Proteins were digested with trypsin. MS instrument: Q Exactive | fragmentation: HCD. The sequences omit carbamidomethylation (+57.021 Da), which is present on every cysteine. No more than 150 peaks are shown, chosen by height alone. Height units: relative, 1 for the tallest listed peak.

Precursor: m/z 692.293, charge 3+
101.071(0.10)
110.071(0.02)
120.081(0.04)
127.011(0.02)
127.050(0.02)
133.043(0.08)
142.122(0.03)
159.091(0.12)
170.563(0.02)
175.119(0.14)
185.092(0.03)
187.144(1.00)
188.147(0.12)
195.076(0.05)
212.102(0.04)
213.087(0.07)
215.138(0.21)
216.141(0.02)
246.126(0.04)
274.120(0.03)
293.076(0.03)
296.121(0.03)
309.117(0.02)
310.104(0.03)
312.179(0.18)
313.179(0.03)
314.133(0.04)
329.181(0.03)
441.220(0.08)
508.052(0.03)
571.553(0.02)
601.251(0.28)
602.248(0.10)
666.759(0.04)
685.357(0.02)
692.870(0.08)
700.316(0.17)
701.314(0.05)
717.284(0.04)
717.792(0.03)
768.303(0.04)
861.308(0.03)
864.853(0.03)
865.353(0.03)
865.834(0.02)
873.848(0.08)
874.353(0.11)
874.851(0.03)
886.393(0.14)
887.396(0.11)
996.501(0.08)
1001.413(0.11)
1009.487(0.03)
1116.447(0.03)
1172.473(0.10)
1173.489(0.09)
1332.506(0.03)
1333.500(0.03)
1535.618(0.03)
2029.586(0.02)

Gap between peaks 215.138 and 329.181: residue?
A difference of 114.043 is observed; it matches asparagine (N), residue mass 114.043.

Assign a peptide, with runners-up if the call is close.
TINPDTTCGNDWVCEHR (prob. 99%)

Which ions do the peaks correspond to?
| m/z | ion |
|---|---|
| 175.12 | y1+ |
| 312.18 | y2+ |
| 441.22 | y3+ |
| 601.25 | y4+ |
| 700.32 | y5+ |
| 886.39 | y6+ |
| 1001.41 | y7+ |
| 1172.47 | y9+ |
| 1332.51 | y10+ |
| 666.76 | y10++ |
| 717.28 | y11++ |
| 873.85 | y14++ |
| 215.14 | b2+ |
| 329.18 | b3+ |
| 864.85 | y14-H2O++ |
| 187.14 | a2+ |
| 185.09 | internal PD-CO |
| 212.10 | internal NP |
| 213.09 | internal PD |
| 296.12 | internal PDT-H2O |
| 314.13 | internal PDT |
| 110.07 | imm. H |
| 133.04 | imm. C(cam) |
| 159.09 | imm. W |
| 188.15 | a2+ isotope |
| 216.14 | b2+ isotope |
| 313.18 | y2+ isotope |
| 701.31 | y5+ isotope |
| 717.79 | y11++ isotope |
| 865.35 | y14-H2O++ isotope |
| 874.35 | y14++ isotope |
| 874.85 | y14++ 2nd isotope |
| 887.40 | y6+ isotope |
| 1333.50 | y10+ isotope |